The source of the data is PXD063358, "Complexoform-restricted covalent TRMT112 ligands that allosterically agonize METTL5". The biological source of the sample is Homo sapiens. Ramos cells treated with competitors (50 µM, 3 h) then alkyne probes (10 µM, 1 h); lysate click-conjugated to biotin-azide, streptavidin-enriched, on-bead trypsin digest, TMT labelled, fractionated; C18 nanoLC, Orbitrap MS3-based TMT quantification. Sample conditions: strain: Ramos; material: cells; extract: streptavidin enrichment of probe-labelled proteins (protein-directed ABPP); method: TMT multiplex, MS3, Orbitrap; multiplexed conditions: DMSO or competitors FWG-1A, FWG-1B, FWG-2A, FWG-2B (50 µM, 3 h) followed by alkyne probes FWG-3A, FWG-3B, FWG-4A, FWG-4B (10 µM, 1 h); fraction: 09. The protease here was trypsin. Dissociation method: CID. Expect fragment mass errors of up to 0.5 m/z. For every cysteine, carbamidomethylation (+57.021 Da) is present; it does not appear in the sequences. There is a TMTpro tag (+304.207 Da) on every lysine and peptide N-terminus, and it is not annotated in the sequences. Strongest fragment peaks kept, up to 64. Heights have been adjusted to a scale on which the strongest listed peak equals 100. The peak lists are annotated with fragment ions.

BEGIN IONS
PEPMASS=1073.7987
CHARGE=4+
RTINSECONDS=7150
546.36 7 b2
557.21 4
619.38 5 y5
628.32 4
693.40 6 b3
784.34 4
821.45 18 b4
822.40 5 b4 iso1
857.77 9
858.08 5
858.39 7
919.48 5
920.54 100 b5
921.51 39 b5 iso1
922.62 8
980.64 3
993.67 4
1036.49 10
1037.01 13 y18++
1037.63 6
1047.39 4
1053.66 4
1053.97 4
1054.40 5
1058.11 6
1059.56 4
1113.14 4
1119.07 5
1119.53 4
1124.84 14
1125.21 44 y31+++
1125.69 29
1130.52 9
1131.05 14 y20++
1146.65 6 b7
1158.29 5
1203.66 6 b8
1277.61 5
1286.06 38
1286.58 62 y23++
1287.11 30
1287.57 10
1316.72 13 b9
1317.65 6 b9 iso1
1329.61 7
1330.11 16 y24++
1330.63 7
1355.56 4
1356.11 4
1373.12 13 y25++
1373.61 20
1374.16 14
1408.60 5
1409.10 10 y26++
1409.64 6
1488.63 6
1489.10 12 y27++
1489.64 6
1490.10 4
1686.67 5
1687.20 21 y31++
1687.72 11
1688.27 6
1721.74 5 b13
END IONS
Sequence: LQFQVPEGLCASSPTLTSPMEYPSPVNSLHTPPLHR
Conf.: 0.90
Molecular formula: C185[13C]7H300N48[15N]2O57S2 | Calculated mass: 4291.1730 Da | Matched intensity: 54% | Source protein: Protein-tyrosine kinase 2-beta (PTK2B, Q14289) | Location: 735-770 | Species: Homo sapiens | Residues whose order the peaks leave open: L1-Q2, P6-E7, P14-L16, T17-S18, P19-T31, P32-R36